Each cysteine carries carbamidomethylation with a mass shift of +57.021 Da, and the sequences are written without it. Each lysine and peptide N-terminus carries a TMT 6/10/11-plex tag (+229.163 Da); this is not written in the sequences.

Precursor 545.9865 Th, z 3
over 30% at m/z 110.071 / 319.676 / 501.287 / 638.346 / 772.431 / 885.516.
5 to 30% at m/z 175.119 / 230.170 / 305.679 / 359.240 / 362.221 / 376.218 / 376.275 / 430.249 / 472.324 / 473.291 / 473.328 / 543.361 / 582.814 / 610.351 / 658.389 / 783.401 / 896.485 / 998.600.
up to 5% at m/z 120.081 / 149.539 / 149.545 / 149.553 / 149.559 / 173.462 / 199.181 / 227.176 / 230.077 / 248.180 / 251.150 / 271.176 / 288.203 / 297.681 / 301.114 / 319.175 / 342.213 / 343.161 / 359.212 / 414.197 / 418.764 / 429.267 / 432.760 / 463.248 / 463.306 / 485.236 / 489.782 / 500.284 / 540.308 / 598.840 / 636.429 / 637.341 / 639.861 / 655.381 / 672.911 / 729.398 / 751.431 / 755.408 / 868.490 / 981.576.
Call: EAAHLLNDALAIR
Posterior probability: 0.99
Molecular formula: C69[13C]4H123N20[15N]O21
Calculated monoisotopic mass: 1634.9307 Da
Error: +4.3 ppm
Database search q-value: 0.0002
Protein: Kinesin light chain 2 (KLC2, Q9H0B6)
Protein's organism: Homo sapiens
Precursor neutral mass: 1634.938 Da
Matched peaks: 110.071: immonium H, 175.119: y1, 199.181: int. LL-CO, 227.176: int. LL, 230.077: int. ND, 230.170: cleaved tag, 251.150: int. HL, 271.176: y2-NH3, 288.203: y2, 301.114: int. NDA, 319.676: b4++, 342.213: y3-NH3, 343.161: int. LND, 359.212: b1, 359.240: y3, 376.218: b5++, 414.197: int. LNDA, 430.249: b2, 432.760: b6++, 472.324: y4, 473.291: a3, 489.782: b7++, 501.287: b3, 540.308: prec-NH3+++, 543.361: y5, 582.814: b9++, 610.351: a4, 638.346: b4, 658.389: y6, 751.431: b5, 755.408: y7-NH3, 772.431: y7, 868.490: y8-NH3, 885.516: y8, 981.576: y9-NH3, 998.600: y9

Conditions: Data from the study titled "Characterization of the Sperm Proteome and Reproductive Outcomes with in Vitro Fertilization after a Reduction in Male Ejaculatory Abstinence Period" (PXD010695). Derived from Homo sapiens. Experimental condition: material: sperm from semen; clinical group: normal. Digested with trypsin. Data were collected with HCD fragmentation on Orbitrap Fusion.